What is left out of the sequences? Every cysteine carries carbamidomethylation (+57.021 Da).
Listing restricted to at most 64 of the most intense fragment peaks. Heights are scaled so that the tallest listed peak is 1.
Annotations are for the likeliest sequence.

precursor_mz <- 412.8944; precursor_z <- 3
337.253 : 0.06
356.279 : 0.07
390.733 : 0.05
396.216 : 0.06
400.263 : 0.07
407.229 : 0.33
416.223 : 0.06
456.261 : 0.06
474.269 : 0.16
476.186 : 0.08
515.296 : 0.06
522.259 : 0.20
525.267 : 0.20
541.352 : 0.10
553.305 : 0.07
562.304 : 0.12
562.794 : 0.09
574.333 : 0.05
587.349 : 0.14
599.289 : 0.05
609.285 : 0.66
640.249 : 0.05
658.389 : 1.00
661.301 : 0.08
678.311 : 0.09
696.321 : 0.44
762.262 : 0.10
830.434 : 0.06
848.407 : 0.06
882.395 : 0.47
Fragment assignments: 407.229 [y_3], 522.259 [y_4], 609.285 [y_5], 696.321 [y_6], 882.395 [y_7], 541.352 [b_4], 830.434 [b_7], 678.311 [y_6-H2O], 515.296 [internal-KIWS]
Rank 1: LKIWSSDYPK
Confidence: near certain
Modified residues: none
Monoisotopic mass: 1235.6550 Da
Precursor mass error: +5.1 ppm
Matched intensity: 48%
Bonds covered: 5 of 9
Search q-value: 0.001
Source protein: Alpha-amylase (Poli38472_009036, A0A8K1CJT6)
Protein positions: 715-724
Observed mass: 1235.661 Da

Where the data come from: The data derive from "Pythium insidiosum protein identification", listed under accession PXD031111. Sample organism: Pythium sp. PV So7. Experimental condition: strain: Pi-S; material: cell-free culture filtrate; medium: Sabouraud dextrose broth; time: 7 days; treatment: 25 °C (ambient temperature). Proteolysis: trypsin. The mass spectrometer used for acquisition was Bruker Daltonics micrOTOF series.